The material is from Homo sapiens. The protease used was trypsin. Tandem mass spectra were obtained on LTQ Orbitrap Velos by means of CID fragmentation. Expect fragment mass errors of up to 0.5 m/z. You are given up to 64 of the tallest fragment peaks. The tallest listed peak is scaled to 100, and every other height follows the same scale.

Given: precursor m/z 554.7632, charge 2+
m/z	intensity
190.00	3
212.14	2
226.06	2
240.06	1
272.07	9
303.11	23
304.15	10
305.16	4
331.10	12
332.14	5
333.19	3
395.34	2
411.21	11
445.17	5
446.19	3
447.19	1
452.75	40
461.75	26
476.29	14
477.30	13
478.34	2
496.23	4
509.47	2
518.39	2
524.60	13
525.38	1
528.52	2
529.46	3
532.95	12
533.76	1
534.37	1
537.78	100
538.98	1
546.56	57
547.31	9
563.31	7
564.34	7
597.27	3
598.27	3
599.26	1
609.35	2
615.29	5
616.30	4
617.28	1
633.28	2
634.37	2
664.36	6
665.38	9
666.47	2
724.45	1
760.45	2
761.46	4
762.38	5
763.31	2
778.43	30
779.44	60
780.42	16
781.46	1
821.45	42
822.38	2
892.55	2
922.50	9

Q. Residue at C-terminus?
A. R (arginine).

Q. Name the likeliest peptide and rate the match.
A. [+57.0215]-C[+57.0215]INTSPGFR, 90%

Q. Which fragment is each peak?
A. 190.00 = a1, 303.11 = a2, 331.10 = b2, 445.17 = b3, 476.29 = y4, 563.31 = y5, 615.29 = b5-H2O, 664.36 = y6, 761.46 = y7-NH3, 778.43 = y7